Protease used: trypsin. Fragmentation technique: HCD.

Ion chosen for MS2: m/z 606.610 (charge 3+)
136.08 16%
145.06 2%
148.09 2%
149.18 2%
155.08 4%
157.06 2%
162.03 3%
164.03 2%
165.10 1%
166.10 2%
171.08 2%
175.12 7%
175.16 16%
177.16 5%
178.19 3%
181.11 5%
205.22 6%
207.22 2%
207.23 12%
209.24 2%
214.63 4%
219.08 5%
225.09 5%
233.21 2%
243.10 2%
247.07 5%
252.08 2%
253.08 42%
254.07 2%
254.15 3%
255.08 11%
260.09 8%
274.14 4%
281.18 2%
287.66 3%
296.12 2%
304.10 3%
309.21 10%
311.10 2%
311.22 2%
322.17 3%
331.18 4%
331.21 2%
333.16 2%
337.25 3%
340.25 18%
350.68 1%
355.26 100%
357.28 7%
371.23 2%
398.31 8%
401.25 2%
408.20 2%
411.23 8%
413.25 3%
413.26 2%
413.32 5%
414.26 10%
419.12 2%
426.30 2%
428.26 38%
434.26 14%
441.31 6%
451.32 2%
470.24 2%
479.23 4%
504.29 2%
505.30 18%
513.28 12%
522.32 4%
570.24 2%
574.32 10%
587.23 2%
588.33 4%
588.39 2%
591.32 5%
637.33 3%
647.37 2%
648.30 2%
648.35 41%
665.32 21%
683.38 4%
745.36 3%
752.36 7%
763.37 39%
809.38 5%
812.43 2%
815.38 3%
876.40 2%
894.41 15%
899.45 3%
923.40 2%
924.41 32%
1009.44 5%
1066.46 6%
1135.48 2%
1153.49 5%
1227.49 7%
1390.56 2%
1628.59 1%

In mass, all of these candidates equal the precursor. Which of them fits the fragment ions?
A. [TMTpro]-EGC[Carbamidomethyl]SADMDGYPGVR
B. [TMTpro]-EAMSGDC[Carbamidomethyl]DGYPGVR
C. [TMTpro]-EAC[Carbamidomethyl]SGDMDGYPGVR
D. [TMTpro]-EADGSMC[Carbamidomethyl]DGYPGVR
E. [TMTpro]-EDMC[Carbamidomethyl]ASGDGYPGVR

Final answer: C, [TMTpro]-EAC[Carbamidomethyl]SGDMDGYPGVR.

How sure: secure, 99%
Fragment annotation: 175.12 is y1 | 331.21 is y3 | 428.26 is y4 | 214.63 is y4++ | 591.32 is y5 | 648.35 is y6 | 763.37 is y7 | 894.41 is y8 | 1009.44 is y9 | 1066.46 is y10 | 1153.49 is y11 | 434.26 is b1 | 505.30 is b2 | 665.32 is b3 | 752.36 is b4 | 809.38 is b5 | 924.41 is b6 | 1227.49 is b9 | 1390.56 is b10 | 411.23 is y4-NH3 | 745.36 is y7-H2O | 876.40 is y8-H2O | 1135.48 is y11-H2O | 637.33 is a3 | 145.06 is SG internal | 155.08 is PG internal | 219.08 is DM-CO internal | 247.07 is DM internal | 254.15 is PGV internal | 260.09 is SGD internal | 304.10 is GDM internal | 419.12 is GDMD internal | 136.08 is Y immonium